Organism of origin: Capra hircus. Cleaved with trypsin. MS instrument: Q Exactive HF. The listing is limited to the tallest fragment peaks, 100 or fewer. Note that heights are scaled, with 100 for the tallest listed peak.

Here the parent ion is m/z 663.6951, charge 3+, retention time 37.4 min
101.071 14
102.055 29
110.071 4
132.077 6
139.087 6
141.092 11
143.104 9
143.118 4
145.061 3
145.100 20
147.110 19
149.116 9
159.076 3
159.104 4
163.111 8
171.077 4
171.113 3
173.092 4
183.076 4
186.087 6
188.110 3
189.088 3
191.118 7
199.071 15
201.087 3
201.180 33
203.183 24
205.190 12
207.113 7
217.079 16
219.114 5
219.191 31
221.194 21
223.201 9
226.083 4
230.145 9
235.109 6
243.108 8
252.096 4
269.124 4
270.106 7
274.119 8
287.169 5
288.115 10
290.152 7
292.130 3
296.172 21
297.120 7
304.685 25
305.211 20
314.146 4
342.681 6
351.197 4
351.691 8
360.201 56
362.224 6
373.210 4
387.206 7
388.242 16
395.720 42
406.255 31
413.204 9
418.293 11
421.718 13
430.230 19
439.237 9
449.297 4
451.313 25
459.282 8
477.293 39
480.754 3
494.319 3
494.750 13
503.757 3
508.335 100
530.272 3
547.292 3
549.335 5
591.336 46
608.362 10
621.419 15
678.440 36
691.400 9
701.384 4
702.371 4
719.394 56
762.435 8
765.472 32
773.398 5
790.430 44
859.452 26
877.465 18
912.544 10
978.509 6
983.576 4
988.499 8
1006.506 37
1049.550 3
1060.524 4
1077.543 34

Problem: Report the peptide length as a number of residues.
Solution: 14 residues.

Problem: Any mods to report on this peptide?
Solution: Yes, this peptide has an iTRAQ 8-plex tag on the N-terminus and an iTRAQ 8-plex tag on K14.

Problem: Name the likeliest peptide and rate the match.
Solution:
#1 (+304.21)-TANQASEAFSGLGK(+304.21)	confident

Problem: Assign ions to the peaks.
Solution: 451.313 (y1), 508.335 (y2), 621.419 (y3), 678.440 (y4), 765.472 (y5), 912.544 (y6), 983.576 (y7), 406.255 (b1), 477.293 (b2), 591.336 (b3), 719.394 (b4), 790.430 (b5), 877.465 (b6), 1006.506 (b7), 1077.543 (b8), 459.282 (b2-H2O), 701.384 (b4-H2O), 702.371 (b4-NH3), 773.398 (b5-NH3), 859.452 (b6-H2O), 988.499 (b7-H2O), 1060.524 (b8-NH3), 449.297 (a2), 691.400 (a4), 762.435 (a5), 978.509 (a7), 1049.550 (a8), 143.118 (int GL-CO), 145.061 (int SG), 159.076 (int AS), 171.113 (int GL), 173.092 (int EA-CO), 183.076 (int EA-H2O), 186.087 (int AN), 189.088 (int SE-CO), 199.071 (int SE-H2O), 201.087 (int EA), 217.079 (int SE), 243.108 (int NQ), 270.106 (int ASE-H2O), 288.115 (int ASE), 314.146 (int ANQ), 101.071 (immonium Q), 102.055 (immonium E), 305.211 (tag ion)

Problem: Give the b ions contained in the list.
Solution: b1, b2, b3, b4, b5, b6, b7 and b8.

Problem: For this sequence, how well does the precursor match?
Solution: Against the calculated m/z of 663.7002, the error is -7.7 ppm.

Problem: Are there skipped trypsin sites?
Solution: Zero.